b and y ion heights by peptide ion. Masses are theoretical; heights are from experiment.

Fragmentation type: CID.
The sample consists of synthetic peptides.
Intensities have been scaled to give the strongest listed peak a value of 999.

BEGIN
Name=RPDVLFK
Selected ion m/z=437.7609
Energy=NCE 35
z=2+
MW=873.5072
MZ,I(rel),label
147.11,198,y1
234.63,3,b4^2
254.16,195,b2
291.17,12,b5^2
294.18,374,y2
311.18,3,y5^2
359.71,9,y6^2
364.71,14,b6^2
369.19,512,b3
407.27,72,y3
468.26,224,b4
506.33,494,y4
581.34,963,b5
621.36,116,y5
718.41,97,y6
728.41,999,b6
END

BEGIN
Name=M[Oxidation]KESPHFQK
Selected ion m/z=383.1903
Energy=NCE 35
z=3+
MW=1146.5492
MZ,I(rel),label
147.11,125,y1
203.09,29,b3^2
276.14,237,b2
363.67,251,b6^2
372.20,999,y6^2
405.18,147,b3
422.24,642,y3
436.72,427,y7^2
437.20,427,b7^2
492.21,280,b4
500.76,287,y8^2
559.30,163,y4
589.27,37,b5
656.35,38,y5
726.32,65,b6
743.38,25,y6
873.39,14,b7
END

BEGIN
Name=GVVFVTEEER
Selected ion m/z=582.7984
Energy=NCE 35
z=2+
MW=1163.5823
MZ,I(rel),label
175.12,21,y1
256.17,218,b3
304.16,95,y2
332.15,2,y5^2
381.69,2,y6^2
403.23,196,b4
433.20,154,y3
455.22,76,y7^2
502.30,618,b5
504.75,689,y8^2
554.29,4,y9^2
562.25,309,y4
603.35,192,b6
663.29,999,y5
732.39,99,b7
762.36,564,y6
861.44,87,b8
909.43,738,y7
990.48,92,b9
1008.50,147,y8
END

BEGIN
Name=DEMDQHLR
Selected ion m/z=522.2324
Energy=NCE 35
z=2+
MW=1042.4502
MZ,I(rel),label
175.12,183,y1
245.08,523,b2
277.16,36,y4^2
288.20,339,y2
334.68,76,y5^2
376.12,77,b3
400.20,999,y6^2
425.26,424,y3
435.18,3,b7^2
464.72,565,y7^2
491.14,176,b4
553.32,551,y4
619.20,41,b5
668.35,840,y5
756.26,197,b6
799.39,632,y6
869.35,248,b7
928.43,2,y7
END

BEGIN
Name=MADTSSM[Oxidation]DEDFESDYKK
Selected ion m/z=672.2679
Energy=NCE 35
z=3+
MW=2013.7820
MZ,I(rel),label
203.08,26,b2
275.21,7,y2
277.15,3,y4^2
318.11,39,b3
320.67,9,y5^2
385.19,10,y6^2
419.16,28,b4
438.27,20,y3
458.72,36,y7^2
506.19,22,b5
516.24,10,y8^2
553.30,25,y4
580.76,30,y9^2
593.22,22,b6
638.27,52,y10^2
640.33,115,y5
711.79,32,y11^2
740.26,8,b7
755.31,92,y12^2
769.37,21,y6
798.82,219,y13^2
849.35,197,y14^2
855.29,7,b8
906.86,999,y15^2
916.44,25,y7
934.85,48,b16^2
942.38,500,y16^2
984.33,27,b9
1031.47,7,y8
1099.36,12,b10
1160.51,6,y9
1246.42,2,b11
1275.54,1,y10
1375.47,2,b12
1422.57,1,y11
1740.59,1,b15
END

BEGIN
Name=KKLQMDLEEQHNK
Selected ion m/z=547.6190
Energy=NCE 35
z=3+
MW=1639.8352
MZ,I(rel),label
199.61,1,y3^2
257.20,17,b2
261.16,83,y2
263.64,8,y4^2
328.16,29,y5^2
370.28,22,b3
372.71,71,b6^2
392.68,33,y6^2
398.21,63,y3
429.25,44,b7^2
449.22,426,y7^2
493.77,67,b8^2
498.34,42,b4
506.74,55,y8^2
526.27,180,y4
558.29,21,b9^2
572.26,53,y9^2
622.32,32,b10^2
629.38,22,b5
636.29,53,y10^2
655.32,185,y5
690.85,216,b11^2
692.83,477,y11^2
744.41,180,b6
747.87,266,b12^2
756.88,999,y12^2
784.36,113,y6
857.49,30,b7
897.44,52,y7
986.53,33,b8
1012.47,28,y8
1115.58,15,b9
1143.51,19,y9
1243.64,5,b10
1271.57,1,y10
1384.65,1,y11
END

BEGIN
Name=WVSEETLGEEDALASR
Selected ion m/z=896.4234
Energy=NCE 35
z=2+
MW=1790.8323
MZ,I(rel),label
262.15,12,y2
286.15,19,b2
333.19,67,y3
373.19,16,b3
445.71,14,y8^2
446.27,68,y4
474.23,15,y9^2
502.23,22,b4
517.31,78,y5
530.77,6,y10^2
581.29,17,y11^2
631.27,117,b5
632.34,141,y6
710.33,32,y13^2
732.32,85,b6
753.85,67,y14^2
761.38,223,y7
803.38,37,y15^2
845.40,206,b7
890.42,55,y8
902.43,14,b8
947.44,999,y9
1031.47,75,b9
1060.53,204,y10
1160.51,118,b10
1161.57,312,y11
1275.54,45,b11
1290.62,88,y12
1346.57,31,b12
1419.66,72,y13
1459.66,87,b13
1506.69,194,y14
1530.70,48,b14
1617.73,42,b15
END